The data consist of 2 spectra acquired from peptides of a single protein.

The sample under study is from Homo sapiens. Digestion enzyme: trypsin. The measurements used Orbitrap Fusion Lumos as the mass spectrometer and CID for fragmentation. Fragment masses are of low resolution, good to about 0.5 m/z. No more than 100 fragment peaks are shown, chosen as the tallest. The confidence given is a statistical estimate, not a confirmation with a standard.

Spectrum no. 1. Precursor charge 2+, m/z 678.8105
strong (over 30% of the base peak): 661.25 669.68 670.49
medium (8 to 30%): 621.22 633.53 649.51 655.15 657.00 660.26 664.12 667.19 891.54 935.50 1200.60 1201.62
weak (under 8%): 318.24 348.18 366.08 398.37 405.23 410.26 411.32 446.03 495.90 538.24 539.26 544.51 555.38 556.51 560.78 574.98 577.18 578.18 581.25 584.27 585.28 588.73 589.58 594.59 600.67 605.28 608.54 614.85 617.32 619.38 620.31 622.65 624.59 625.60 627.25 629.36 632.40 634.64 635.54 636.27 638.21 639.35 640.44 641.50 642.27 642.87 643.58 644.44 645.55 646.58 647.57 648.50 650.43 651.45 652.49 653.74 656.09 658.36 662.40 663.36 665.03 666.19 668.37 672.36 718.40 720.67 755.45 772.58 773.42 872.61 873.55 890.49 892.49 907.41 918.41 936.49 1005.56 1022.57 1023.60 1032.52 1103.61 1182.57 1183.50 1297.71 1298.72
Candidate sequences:
1. RPAC(cam)VTSYSC(cam)R, 0.99
Ion assignments:
405.23	y3-17
584.27	b5
669.68	precursor-18^2
672.36	y5
772.58	b7
773.42	y6
935.50	b8
936.49	b8+i
1005.56	b9-17
1022.57	b9
1023.60	b9+i
1032.52	y8
1103.61	y9
1200.60	y10
1201.62	y10+i

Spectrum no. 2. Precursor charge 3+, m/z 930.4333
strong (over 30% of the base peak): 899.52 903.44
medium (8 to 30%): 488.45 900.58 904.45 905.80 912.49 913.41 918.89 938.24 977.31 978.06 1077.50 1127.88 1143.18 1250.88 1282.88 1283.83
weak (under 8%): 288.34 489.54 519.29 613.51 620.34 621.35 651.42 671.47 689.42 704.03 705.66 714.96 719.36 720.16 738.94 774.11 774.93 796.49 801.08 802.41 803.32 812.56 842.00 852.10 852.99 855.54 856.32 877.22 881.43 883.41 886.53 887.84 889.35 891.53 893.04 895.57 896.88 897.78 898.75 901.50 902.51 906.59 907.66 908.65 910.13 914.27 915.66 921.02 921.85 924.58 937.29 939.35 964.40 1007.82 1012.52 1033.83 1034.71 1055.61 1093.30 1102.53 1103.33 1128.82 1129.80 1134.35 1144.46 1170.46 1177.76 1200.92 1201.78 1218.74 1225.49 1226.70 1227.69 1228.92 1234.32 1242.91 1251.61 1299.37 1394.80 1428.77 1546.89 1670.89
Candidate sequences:
1. QPYM(ox)TSISYRPAC(cam)YRPC(triox)YSILR, 0.90
Ion assignments:
288.34	y2
488.45	y4
489.54	y4+i
651.42	y5
802.41	y6
803.32	y6+i
852.10	y13^2
881.43	y7-18
899.52	y7
900.58	y7+i
977.31	y15^2
1055.61	y8
1077.50	y17^2
1127.88	y18^2
1218.74	y9
1251.61	b20^2
1282.88	y20^2

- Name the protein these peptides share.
  Keratin-associated protein 16-1 (KRTAP16-1, A8MUX0).

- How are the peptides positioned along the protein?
  QPYMTSISYRPACYRPCYSILR (413-434), RPACVTSYSCR (435-445).

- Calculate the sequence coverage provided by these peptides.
  The peptides cover 33 of the 517 residues, i.e. 6%.